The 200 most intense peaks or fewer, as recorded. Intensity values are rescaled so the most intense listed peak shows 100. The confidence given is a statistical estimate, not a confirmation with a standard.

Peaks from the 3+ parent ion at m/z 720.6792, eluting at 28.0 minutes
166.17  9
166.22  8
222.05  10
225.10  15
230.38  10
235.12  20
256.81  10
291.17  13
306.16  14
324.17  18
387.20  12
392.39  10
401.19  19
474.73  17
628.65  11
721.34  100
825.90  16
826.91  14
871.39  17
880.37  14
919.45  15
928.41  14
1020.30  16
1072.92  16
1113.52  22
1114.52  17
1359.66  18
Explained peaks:
y3: 291.17
y8: 871.39
y10: 1113.52
y12: 1359.66
y14(2+): 825.90
b3: 324.17
b6(2+): 401.19
b7(2+): 474.73
b3-18: 306.16
internal SH: 225.10
y10 13C: 1114.52
Best candidate: VSHWPH(cam)FVEIDQAHESGK (toss-up, 40%)
Measured neutral mass: 2159.016 Da

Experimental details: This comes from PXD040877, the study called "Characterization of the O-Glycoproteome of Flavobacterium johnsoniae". The specimen is from Flavobacterium johnsoniae UW101. The sample: strain: UW101; extract: SDS-PAGE gel bands, trypsin digest. Proteolysis was carried out with trypsin. The measurements were made on Orbitrap Fusion Lumos.